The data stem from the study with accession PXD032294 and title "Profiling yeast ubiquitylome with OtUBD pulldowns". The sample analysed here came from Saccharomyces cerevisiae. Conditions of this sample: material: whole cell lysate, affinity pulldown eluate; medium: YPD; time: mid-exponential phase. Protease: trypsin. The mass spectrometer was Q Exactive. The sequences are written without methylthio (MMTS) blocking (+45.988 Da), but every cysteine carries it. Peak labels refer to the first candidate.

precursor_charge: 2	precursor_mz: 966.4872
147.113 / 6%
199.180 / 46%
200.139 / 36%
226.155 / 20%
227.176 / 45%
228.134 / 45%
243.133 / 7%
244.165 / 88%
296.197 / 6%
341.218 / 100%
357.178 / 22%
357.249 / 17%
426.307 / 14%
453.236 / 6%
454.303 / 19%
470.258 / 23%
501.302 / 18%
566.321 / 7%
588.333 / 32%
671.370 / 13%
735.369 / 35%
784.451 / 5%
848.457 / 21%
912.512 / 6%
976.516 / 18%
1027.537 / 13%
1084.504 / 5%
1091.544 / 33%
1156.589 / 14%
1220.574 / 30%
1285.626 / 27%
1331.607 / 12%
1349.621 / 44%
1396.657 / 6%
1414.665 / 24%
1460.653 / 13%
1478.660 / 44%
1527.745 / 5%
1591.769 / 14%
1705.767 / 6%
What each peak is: 147.113 (y1), 244.165 (y2), 357.249 (y3), 501.302 (y5), 588.333 (y6), 735.369 (y7), 848.457 (y8), 976.516 (y9), 1091.544 (y10), 1220.574 (y11), 1349.621 (y12), 1478.660 (y13), 1591.769 (y14), 227.176 (b2), 341.218 (b3), 454.303 (b4), 1084.504 (b9), 226.155 (y2-H2O), 671.370 (y7-CH4SO), 784.451 (y8-CH4SO), 912.512 (y9-CH4SO), 1027.537 (y10-CH4SO), 1156.589 (y11-CH4SO), 1285.626 (y12-CH4SO), 1331.607 (y12-H2O), 1414.665 (y13-CH4SO), 1460.653 (y13-H2O), 1527.745 (y14-CH4SO), 566.321 (b5-NH3), 199.180 (a2), 426.307 (a4), 200.139 (internal LN-CO), 228.134 (internal LN), 243.133 (internal LE), 357.178 (internal NLE), 470.258 (internal LNLE)
Peptide call: LLNLEEEDQIM(+15.99)SGSLPK
Probability correct: 50%
Could also be: LLNLEEEDQIM(+15.99)SGSIPK, 50%
Leucine and isoleucine cannot be told apart here.